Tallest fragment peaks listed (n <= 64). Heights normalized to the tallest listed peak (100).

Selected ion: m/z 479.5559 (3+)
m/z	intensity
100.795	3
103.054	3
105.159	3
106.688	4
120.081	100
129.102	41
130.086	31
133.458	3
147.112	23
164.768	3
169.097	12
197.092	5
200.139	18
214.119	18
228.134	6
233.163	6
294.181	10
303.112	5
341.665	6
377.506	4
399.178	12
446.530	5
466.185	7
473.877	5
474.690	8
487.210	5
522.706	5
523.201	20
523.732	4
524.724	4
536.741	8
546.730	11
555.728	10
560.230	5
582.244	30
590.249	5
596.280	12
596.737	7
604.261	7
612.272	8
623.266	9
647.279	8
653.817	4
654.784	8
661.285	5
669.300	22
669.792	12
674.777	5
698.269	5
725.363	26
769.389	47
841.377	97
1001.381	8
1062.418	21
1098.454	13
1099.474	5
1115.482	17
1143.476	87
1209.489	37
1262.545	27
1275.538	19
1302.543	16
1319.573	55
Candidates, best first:
* VNIFLTDMGNFK plus a calcium ion in place of two protons (+37.947 Da), site not determined, probability 0.90
Source protein: Isoleucine biosynthesis protein (DASC09_056470, A0AAV5QW21)
Position in protein: 97-108
Observed mass: 1435.646 Da
Fragment matches:
100.795	3	?
103.054	3	?
105.159	3	?
106.688	4	?
120.081	100	Imm-F
129.102	41	y1-H2O
130.086	31	y1-NH3
133.458	3	?
147.112	23	y1
164.768	3	?
169.097	12	?
197.092	5	b2-NH3
200.139	18	internal-NI-CO
214.119	18	b2
228.134	6	internal-NI
233.163	6	?
294.181	10	y2
303.112	5	internal-MGN
341.665	6	?
377.506	4	?
399.178	12	?
446.530	5	y11 3+
466.185	7	?
473.877	5	parent-NH3 3+
474.690	8	?
487.210	5	?
522.706	5	?
523.201	20	?
523.732	4	?
524.724	4	?
536.741	8	?
546.730	11	y9-H2O 2+
555.728	10	y9 2+
560.230	5	?
582.244	30	?
590.249	5	?
596.280	12	y5
596.737	7	?
604.261	7	?
612.272	8	y10 2+
623.266	9	?
647.279	8	?
653.817	4	?
654.784	8	?
661.285	5	?
669.300	22	y11 2+
669.792	12	?
674.777	5	?
698.269	5	?
725.363	26	?
769.389	47	?
841.377	97	b7
1001.381	8	?
1062.418	21	?
1098.454	13	?
1099.474	5	?
1115.482	17	a10
1143.476	87	b10
1209.489	37	?
1262.545	27	?
1275.538	19	?
1302.543	16	?
1319.573	55	y11-H2O

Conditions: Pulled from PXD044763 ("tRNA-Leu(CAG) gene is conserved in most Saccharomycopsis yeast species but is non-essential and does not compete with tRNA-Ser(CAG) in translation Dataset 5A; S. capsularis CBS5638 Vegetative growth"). In terms of species, the sample is from Saccharomycopsis capsularis. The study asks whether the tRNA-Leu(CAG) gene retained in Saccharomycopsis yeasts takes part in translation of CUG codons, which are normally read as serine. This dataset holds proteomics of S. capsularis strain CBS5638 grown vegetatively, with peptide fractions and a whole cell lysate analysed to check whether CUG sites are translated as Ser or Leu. Recorded for this sample: strain: CBS5638; material: cells; time: 3 days (vegetative growth); medium: YPD agar. The protein sample was treated with trypsin for digestion. The measurements were made on Q Exactive. Fragment peaks have been charge-reduced to 1+ wherever their charge could be determined.